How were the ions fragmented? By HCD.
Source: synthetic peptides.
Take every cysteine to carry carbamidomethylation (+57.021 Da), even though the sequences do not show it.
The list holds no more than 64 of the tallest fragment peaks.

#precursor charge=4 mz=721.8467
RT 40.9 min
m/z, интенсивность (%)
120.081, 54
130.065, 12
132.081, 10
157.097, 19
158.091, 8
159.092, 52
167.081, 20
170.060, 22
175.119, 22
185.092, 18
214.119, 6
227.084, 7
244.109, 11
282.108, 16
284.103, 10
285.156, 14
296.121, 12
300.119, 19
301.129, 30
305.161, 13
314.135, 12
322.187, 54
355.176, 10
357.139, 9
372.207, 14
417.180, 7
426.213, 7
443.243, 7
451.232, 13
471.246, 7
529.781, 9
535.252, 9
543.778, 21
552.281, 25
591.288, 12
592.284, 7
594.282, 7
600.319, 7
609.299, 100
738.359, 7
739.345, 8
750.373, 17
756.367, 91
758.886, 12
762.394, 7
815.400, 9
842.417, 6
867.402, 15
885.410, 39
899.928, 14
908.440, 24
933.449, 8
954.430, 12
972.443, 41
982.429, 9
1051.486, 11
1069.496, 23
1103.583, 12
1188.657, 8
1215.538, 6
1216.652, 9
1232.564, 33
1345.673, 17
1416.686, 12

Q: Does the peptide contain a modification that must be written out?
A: No.

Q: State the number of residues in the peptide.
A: Its length is 27 residues.

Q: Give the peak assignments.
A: 120.08: imm F, 157.10: GV internal, 158.09: y1-NH3+, 159.09: imm W, 167.08: PS-H2O internal, 175.12: y1+, 185.09: PS internal, 214.12: GGV internal, 244.11: b2+, 282.11: PSD-H2O internal, 285.16: GGVA internal, 296.12: PSE-H2O internal, 300.12: PSD internal, 301.13: b3+, 305.16: y2-NH3+, 314.14: PSE internal, 322.19: y2+, 357.14: GPSD internal, 451.23: y3+, 535.25: y9++, 543.78: b10-NH3++, 552.28: y4+, 591.29: y5-H2O+, 600.32: b11-NH3++, 609.30: y5+, 738.36: y6-H2O+, 739.35: y6-NH3+, 750.37: b15-NH3++, 756.37: y6+, 758.89: b15++, 762.39: PREHIE internal, 842.42: b17-NH3++, 867.40: y7-H2O+, 885.41: y7+, 899.93: b18-NH3++, 908.44: b18++, 954.43: y8-H2O+, 972.44: y8+, 1051.49: y9-H2O+, 1069.50: y9+, 1103.58: b10+, 1188.66: a11+, 1216.65: b11+

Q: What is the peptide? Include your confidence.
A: WGGVALPREHIEGGGPSDPSEFGTEFR [99%]

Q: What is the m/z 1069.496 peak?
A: Peak at m/z 1069.496, assigned y9+: the last 9 residues (PSEFGTEFR), charge 1+.